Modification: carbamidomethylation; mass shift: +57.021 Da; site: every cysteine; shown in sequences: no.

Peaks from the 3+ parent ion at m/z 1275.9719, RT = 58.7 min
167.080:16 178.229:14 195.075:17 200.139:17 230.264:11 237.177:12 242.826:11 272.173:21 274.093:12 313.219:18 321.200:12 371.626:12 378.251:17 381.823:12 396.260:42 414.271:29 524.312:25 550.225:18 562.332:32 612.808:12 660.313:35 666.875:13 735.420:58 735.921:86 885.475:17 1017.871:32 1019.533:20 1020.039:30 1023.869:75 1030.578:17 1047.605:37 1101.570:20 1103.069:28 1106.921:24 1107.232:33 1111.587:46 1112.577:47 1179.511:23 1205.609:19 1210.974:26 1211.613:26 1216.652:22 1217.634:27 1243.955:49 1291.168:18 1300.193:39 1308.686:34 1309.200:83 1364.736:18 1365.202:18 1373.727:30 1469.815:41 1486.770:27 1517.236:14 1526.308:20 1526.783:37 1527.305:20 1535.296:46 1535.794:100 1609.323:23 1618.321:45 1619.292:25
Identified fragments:
ion	m/z
y2 +PR	272.173
y10	1047.605
y10^2+	524.312
y14	1469.815
y14^2+	735.420
b3 +IAK	313.219
b4 +T	414.271
y10-NH3	1030.578
y25-NH3^2+	1291.168
y29-NH3^2+	1517.236
b4-H2O	396.260
b6-H2O	660.313
y14^2+ isotope	735.921
Best candidate: IAKTPS(+79.97)PPEEPSPLPSPTAS(+79.97)PNHTLAPASPAPVRPR at M+1
ID confidence: long shot, 10%
Next best: IAKTPS(+79.97)PPEEPSPLPS(+79.97)PTASPNHTLAPASPAPVRPR at M+1 (long shot, 10%); IAKTPS(+79.97)PPEEPS(+79.97)PLPSPTASPNHTLAPASPAPVRPR at M+1 (long shot, 10%); IAKT(+79.97)PS(+79.97)PPEEPSPLPSPTASPNHTLAPASPAPVRPR at M+1 (long shot, 5%); something unlisted (likely, 65%)
Too few site-determining ions to place the modification firmly.
Observed mass: 3824.894 Da (M+1 peak)

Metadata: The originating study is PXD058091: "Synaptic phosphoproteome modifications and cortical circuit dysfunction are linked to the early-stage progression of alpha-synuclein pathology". Source organism: Mus musculus. Conditions of this sample: strain: C57; material: sensorimotor cortex homogenate; treatment: alpha-synuclein preformed fibrils; time: 3 months post-injection; extract: phosphopeptide enrichment (PolyMAC). Protease for the digest: trypsin. Instrument: Orbitrap Fusion Lumos; fragmentation: HCD.